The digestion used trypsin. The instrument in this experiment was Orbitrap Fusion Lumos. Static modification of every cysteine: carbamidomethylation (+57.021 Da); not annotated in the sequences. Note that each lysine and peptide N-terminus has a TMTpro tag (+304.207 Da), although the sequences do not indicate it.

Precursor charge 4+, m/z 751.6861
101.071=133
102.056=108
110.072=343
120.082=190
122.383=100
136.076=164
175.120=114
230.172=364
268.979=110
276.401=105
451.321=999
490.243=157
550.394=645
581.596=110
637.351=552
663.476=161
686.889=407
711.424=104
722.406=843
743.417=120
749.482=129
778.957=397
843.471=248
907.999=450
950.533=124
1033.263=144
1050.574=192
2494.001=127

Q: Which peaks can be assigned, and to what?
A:
101.071  immonium Q
102.056  immonium E
136.076  immonium Y
451.321  y1
550.394  y2
637.351  b5++
663.476  y3
686.889  b6++
722.406  b7++
778.957  b8++
843.471  b9++
907.999  b10++
1050.574  b13++

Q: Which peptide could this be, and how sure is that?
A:
1. EYEKDVAIEEIDGLQLVK: 0.99

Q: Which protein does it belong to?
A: Voltage-dependent calcium channel subunit alpha-2/delta-3 (Cacna2d3, Q9Z1L5), residues 72 to 89.

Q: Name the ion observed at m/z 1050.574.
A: The annotation at m/z 1050.574 is b13++, which stands for the first 13 residues (EYEKDVAIEEIDG), charge 2+.

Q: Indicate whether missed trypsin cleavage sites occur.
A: The count is 1, after K4.

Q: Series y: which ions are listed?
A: y1, y2 and y3.